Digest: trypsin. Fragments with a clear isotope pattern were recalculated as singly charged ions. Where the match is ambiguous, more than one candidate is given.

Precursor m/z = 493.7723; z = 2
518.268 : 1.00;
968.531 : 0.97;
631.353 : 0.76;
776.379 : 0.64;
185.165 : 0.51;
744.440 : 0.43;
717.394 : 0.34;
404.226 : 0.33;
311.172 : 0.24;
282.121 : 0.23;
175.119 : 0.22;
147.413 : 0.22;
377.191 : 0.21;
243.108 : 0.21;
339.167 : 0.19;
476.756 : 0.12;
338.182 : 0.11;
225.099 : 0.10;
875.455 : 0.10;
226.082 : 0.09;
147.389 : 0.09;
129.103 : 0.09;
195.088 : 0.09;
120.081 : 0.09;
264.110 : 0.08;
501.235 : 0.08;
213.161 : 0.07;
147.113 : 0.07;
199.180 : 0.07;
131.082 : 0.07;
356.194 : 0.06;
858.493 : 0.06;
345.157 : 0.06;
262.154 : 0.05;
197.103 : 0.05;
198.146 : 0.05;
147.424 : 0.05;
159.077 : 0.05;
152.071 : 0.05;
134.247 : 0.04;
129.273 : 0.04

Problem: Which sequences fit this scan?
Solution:
  QNLLNAASR | 99%

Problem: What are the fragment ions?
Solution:
AS-CO internal	131.08
AS internal	159.08
y1+	175.12
b2-H2O+	225.10
b2-NH3+	226.08
b2+	243.11
y2+	262.15
b3-H2O+	338.18
b3-NH3+	339.17
b3+	356.19
y4+	404.23
y5+	518.27
y6+	631.35
y7+	744.44

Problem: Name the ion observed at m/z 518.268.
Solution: The identity of the m/z 518.268 peak is y5+: the last 5 residues (NAASR), charge 1+.

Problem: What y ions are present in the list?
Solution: y1, y2, y4, y5, y6 and y7.